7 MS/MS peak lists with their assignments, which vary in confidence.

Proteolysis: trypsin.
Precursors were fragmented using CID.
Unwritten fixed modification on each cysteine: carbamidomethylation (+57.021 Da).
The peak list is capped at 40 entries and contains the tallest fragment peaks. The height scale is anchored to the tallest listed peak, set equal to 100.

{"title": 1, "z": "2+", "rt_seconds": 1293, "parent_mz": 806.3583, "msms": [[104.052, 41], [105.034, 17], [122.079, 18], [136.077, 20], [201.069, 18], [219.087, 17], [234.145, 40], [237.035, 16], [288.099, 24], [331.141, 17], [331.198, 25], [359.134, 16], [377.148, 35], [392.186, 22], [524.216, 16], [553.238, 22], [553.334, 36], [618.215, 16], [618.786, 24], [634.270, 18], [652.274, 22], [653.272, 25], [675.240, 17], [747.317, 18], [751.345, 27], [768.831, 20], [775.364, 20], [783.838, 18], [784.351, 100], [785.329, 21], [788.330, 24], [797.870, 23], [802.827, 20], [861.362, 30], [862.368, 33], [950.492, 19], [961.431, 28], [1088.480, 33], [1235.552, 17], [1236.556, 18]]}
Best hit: MSSAFQVDFSDYSK (confidence 90%)
Peak labels:
234.145: y2
861.362: y7
1088.480: y9
1235.552: y10
377.148: b4
524.216: b5
652.274: b6
751.345: b7
201.069: b2-H2O
288.099: b3-H2O
359.134: b4-H2O
634.270: b6-H2O
104.052: immonium M
136.077: immonium Y
862.368: y7 iso1
1236.556: y10 iso1

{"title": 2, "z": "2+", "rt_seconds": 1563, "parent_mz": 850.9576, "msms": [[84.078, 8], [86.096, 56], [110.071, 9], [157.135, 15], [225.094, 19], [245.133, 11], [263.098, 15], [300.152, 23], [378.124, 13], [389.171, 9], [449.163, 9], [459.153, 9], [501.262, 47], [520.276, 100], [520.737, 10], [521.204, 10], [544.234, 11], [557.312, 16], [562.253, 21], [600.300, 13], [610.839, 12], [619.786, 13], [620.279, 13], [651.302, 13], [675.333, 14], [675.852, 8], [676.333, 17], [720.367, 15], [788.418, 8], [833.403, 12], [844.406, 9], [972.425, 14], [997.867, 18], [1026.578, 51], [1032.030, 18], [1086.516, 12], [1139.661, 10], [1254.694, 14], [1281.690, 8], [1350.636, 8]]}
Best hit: IADFDLPTITIPEQK (confidence 90%)
Peak labels:
501.262: y4
1026.578: y9
1139.661: y10
1254.694: y11
300.152: b3
562.253: b5
675.333: b6
544.234: b5-H2O
157.135: a2
378.124: int(DFD)
449.163: int(ADFD)
86.096: immonium L/I

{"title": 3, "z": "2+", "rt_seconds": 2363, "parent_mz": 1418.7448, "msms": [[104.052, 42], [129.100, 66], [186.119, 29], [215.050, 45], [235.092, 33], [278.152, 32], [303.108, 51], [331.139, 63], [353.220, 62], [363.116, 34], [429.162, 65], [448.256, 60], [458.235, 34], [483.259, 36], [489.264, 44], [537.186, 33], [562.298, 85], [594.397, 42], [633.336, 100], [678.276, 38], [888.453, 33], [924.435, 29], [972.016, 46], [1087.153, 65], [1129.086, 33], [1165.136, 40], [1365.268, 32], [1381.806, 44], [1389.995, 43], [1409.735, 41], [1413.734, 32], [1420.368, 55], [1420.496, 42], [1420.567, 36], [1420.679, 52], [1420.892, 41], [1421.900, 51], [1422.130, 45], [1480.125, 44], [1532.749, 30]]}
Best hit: MMACAVIFETRPALALITTIANVAMK (confidence 60%)
Peak labels:
278.152: y2
448.256: y4
562.298: y5
633.336: y6
888.453: b16²⁺
129.100: y1-H2O
1129.086: b21-H2O²⁺
235.092: a2
1409.735: p-H2O²⁺
331.139: int(CAV)
363.116: int(MAC)
104.052: immonium M

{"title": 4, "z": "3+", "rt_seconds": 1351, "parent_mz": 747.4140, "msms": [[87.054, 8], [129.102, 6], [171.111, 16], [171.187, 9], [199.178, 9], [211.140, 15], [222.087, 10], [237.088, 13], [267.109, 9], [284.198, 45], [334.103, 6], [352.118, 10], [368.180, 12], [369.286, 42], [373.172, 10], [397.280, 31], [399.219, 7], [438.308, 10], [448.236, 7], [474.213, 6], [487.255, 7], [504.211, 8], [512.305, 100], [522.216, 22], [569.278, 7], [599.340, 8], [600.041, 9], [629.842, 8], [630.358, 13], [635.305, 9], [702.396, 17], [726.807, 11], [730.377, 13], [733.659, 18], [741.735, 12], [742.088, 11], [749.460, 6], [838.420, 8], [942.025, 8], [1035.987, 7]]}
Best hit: NKDMHVIPLPLATVHEALNK (confidence 60%)
Peak labels:
942.025: y17²⁺
838.420: b7
629.842: b11²⁺
129.102: y1-H2O
87.054: a1
741.735: p-NH3³⁺

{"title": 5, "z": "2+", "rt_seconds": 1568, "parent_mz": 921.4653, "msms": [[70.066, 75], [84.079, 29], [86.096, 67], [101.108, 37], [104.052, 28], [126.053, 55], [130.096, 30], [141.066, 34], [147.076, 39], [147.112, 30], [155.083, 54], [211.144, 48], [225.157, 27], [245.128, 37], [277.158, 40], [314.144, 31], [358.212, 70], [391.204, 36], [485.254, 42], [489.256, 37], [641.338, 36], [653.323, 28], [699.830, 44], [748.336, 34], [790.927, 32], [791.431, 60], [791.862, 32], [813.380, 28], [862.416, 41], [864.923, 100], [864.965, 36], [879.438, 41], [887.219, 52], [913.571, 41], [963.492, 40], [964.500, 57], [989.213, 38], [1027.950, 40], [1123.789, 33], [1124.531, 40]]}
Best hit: LPFMYNISSACNIALK (confidence 90%)
Peak labels:
147.112: y1
963.492: y9
864.923: y15²⁺
211.144: b2
358.212: b3
489.256: b4
879.438: b7
1124.531: b10
748.336: b6-H2O
862.416: b7-NH3
70.066: immonium P
86.096: immonium L/I
101.108: immonium K
104.052: immonium M

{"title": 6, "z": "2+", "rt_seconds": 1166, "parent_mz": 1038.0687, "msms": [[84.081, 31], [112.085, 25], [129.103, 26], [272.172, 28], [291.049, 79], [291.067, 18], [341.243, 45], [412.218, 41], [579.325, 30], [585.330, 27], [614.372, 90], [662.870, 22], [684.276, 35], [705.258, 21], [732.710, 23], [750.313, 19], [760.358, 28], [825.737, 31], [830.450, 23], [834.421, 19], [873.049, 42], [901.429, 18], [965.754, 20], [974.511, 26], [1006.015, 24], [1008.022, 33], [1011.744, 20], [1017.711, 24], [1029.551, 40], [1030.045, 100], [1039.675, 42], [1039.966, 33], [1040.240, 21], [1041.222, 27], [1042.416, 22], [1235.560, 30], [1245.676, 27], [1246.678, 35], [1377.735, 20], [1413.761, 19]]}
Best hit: KTGGLQLVVYADTDSVRPR (confidence 90%)
Peak labels:
272.172: y2
614.372: y5
830.450: y7
1377.735: y12
585.330: b6
1245.676: b12
1029.551: p-NH3²⁺
84.081: immonium K-NH3
1246.678: b12 iso1

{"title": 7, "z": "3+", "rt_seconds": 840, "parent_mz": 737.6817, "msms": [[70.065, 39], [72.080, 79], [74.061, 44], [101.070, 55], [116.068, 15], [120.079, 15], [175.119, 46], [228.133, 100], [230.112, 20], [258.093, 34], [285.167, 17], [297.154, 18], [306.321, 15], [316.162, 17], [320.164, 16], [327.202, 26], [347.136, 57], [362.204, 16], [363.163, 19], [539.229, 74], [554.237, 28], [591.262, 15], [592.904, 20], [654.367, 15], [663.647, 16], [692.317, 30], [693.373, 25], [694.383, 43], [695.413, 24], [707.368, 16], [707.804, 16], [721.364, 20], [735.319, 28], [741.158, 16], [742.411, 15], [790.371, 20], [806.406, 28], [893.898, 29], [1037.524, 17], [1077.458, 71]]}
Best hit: VQVVTGSAYTQPCQTCQQR (confidence 90%)
Peak labels:
175.119: y1
591.262: y4
692.317: y5
1077.458: y8
539.229: y8²⁺
735.319: y11²⁺
228.133: b2
327.202: b3
742.411: b8
285.167: y2-H2O
230.112: int(TQ)
258.093: int(PC)
70.065: immonium P
72.080: immonium V
74.061: immonium T
101.070: immonium Q